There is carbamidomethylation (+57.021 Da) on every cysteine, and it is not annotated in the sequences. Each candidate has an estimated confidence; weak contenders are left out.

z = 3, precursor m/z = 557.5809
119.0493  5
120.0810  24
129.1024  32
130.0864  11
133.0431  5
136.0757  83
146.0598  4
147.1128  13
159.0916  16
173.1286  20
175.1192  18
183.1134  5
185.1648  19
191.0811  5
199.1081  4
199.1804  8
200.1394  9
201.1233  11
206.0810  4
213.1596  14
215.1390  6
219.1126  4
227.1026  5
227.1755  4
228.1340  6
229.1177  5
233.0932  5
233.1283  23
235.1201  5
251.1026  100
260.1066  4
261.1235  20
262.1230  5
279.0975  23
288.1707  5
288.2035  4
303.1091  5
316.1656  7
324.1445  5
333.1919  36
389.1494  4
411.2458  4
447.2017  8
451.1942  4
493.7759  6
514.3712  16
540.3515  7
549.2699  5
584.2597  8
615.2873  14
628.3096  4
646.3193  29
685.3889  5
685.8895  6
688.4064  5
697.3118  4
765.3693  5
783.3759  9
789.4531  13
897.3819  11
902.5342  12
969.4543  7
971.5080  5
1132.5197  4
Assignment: DYYPYWHPTDWK (99%)
Modified residues: none | Molecular formula: C83H99N17O21 | Error: +0.4 ppm | Matched intensity: 61% | Bond coverage: 9 of 11 | Source protein: Protein DD3-3 (NEMVEDRAFT_v1g237252, A7SGR6) | Residues: 223-234 | Observed mass: 1669.721 Da
Peak identities: 129.10 y1-18, 130.09 y1-17, 136.08 imm Y, 147.11 y1, 159.09 imm W, 199.11 internal PT, 233.13 internal YP-28, 235.12 internal HP, 251.10 a2, 261.12 internal YP, 279.10 b2, 316.17 y2-17, 324.14 internal WH, 333.19 y2, 447.20 internal PYW, 451.19 internal HPTD, 549.27 y4, 584.26 internal PYWH, 615.29 y9^2+, 628.31 y5-18, 646.32 y5, 765.37 y6-18, 783.38 y6, 969.45 y7, 1132.52 y8

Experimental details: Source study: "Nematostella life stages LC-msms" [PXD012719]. The origin of the sample is Nematostella vectensis. Proteins were cut into peptides with trypsin. The spectra come from Q Exactive, and fragmentation was by HCD.